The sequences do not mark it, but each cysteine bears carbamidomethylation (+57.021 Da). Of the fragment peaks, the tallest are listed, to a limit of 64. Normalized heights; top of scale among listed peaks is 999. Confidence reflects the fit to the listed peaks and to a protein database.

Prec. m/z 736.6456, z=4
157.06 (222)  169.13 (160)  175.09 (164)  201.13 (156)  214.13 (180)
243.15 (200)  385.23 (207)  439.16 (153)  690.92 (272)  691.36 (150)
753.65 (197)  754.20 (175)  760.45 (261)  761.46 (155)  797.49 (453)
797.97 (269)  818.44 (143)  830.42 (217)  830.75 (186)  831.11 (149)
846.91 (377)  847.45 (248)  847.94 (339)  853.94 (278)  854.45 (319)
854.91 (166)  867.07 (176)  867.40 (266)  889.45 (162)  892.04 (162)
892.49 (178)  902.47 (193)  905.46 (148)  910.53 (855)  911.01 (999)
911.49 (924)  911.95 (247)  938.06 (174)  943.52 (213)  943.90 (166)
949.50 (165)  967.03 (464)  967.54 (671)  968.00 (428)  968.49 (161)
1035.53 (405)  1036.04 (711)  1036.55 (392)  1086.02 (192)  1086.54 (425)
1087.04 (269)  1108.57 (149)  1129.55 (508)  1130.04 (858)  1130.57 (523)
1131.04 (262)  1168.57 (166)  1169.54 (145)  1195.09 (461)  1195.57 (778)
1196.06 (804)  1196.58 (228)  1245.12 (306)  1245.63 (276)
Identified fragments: {"175.09": "y1", "385.23": "y3", "760.45": "y6", "889.45": "y7", "1245.63": "y10", "818.44": "y13++", "854.45": "y14++", "910.53": "y15++", "967.54": "y16++", "1036.04": "y17++", "690.92": "y17+++", "1086.54": "y18++", "1130.04": "y19++", "753.65": "y19+++", "1195.57": "y20++", "797.49": "y20+++", "1245.12": "y21++", "830.42": "y21+++", "892.04": "y23+++", "214.13": "b2", "157.06": "y1-H2O", "439.16": "b5-NH3", "243.15": "a3", "761.46": "y6 iso1"}
Suggested sequence: VNGGQVMSTHIIARPHENLEYVLPIR
P(correct): 99%
Other contenders: none
Calculated monoisotopic mass: 2942.5549 Da
Precursor mass error: -0.5 ppm
Cleavages seen: 16 of 25
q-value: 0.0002
Source protein: Carboxysome shell protein CcmK (ccmK, Q10XY1)
Position in protein: 67-92
Organism: Trichodesmium erythraeum
Neutral mass: 2942.553 Da
Residues whose order the peaks leave open: V1-N2, G4-Q5, R14-H16, E17-L19, Y21-L23, P24-I25

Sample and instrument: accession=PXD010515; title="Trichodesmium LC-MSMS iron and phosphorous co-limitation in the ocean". The sample was prepared from Trichodesmium erythraeum IMS101. Experimental condition: strain: IMS101. Peptides were generated by digestion with trypsin. Instrument of acquisition: Orbitrap Fusion. Fragment tolerance: 0.5 m/z.